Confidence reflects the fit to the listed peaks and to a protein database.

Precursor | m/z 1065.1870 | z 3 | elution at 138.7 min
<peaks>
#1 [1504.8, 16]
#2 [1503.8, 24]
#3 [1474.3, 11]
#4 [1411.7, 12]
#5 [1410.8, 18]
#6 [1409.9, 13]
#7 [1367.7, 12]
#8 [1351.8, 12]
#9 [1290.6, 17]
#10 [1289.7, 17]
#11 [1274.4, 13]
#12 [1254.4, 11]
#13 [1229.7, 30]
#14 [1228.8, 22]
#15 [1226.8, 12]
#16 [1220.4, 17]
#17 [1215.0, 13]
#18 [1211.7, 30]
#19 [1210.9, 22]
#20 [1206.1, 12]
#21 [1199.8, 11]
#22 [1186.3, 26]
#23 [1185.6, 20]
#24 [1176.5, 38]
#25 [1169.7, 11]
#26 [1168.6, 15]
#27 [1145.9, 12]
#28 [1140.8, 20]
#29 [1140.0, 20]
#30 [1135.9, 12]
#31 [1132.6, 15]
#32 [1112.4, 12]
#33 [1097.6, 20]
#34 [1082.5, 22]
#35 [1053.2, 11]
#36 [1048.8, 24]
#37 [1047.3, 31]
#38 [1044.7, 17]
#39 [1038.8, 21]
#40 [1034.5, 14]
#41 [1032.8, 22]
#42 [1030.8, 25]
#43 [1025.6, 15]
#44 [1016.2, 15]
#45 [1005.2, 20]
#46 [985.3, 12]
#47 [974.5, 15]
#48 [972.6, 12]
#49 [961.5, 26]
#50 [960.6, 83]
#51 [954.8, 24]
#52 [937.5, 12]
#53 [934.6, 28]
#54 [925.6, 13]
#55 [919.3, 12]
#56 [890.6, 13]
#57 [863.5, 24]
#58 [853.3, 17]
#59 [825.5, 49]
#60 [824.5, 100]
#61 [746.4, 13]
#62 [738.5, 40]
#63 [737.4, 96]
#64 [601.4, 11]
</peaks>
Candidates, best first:
1. [TMT6plex]-SNSDITISELDVDSFDEC[Carbamidomethyl]ISPTYK[TMT6plex], 0.90
PTMs: a TMT 6/10/11-plex tag on the N-terminus, carbamidomethylation on C18 and a TMT 6/10/11-plex tag on K24; Calculated mass: 3192.5426 Da; From protein: Signal-induced proliferation-associated 1-like protein 1 (SIPA1L1, O43166); Residues: 174-197; Precursor neutral mass: 3192.539 Da
Annotation:
<peaks>
#1 [1504.8, 16] = b12 isotope
#2 [1503.8, 24] = b12
#3 [1474.3, 11] = n/a
#4 [1411.7, 12] = n/a
#5 [1410.8, 18] = n/a
#6 [1409.9, 13] = b23++
#7 [1367.7, 12] = n/a
#8 [1351.8, 12] = n/a
#9 [1290.6, 17] = b10 isotope
#10 [1289.7, 17] = b10
#11 [1274.4, 13] = n/a
#12 [1254.4, 11] = n/a
#13 [1229.7, 30] = n/a
#14 [1228.8, 22] = n/a
#15 [1226.8, 12] = n/a
#16 [1220.4, 17] = n/a
#17 [1215.0, 13] = n/a
#18 [1211.7, 30] = n/a
#19 [1210.9, 22] = n/a
#20 [1206.1, 12] = n/a
#21 [1199.8, 11] = n/a
#22 [1186.3, 26] = n/a
#23 [1185.6, 20] = b19++
#24 [1176.5, 38] = b9
#25 [1169.7, 11] = n/a
#26 [1168.6, 15] = n/a
#27 [1145.9, 12] = n/a
#28 [1140.8, 20] = n/a
#29 [1140.0, 20] = n/a
#30 [1135.9, 12] = n/a
#31 [1132.6, 15] = n/a
#32 [1112.4, 12] = n/a
#33 [1097.6, 20] = y7
#34 [1082.5, 22] = n/a
#35 [1053.2, 11] = n/a
#36 [1048.8, 24] = n/a
#37 [1047.3, 31] = n/a
#38 [1044.7, 17] = n/a
#39 [1038.8, 21] = n/a
#40 [1034.5, 14] = n/a
#41 [1032.8, 22] = n/a
#42 [1030.8, 25] = n/a
#43 [1025.6, 15] = n/a
#44 [1016.2, 15] = n/a
#45 [1005.2, 20] = n/a
#46 [985.3, 12] = n/a
#47 [974.5, 15] = n/a
#48 [972.6, 12] = n/a
#49 [961.5, 26] = b7 isotope
#50 [960.6, 83] = b7
#51 [954.8, 24] = n/a
#52 [937.5, 12] = y6
#53 [934.6, 28] = n/a
#54 [925.6, 13] = n/a
#55 [919.3, 12] = n/a
#56 [890.6, 13] = n/a
#57 [863.5, 24] = n/a
#58 [853.3, 17] = n/a
#59 [825.5, 49] = y5 isotope
#60 [824.5, 100] = y5
#61 [746.4, 13] = b5
#62 [738.5, 40] = y4 isotope
#63 [737.4, 96] = y4
#64 [601.4, 11] = n/a
</peaks>

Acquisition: The sample derives from Homo sapiens. Enzyme used for proteolysis: trypsin. Measured on Orbitrap Fusion (CID). Low-resolution MS/MS; allow 0.5 m/z on fragment masses.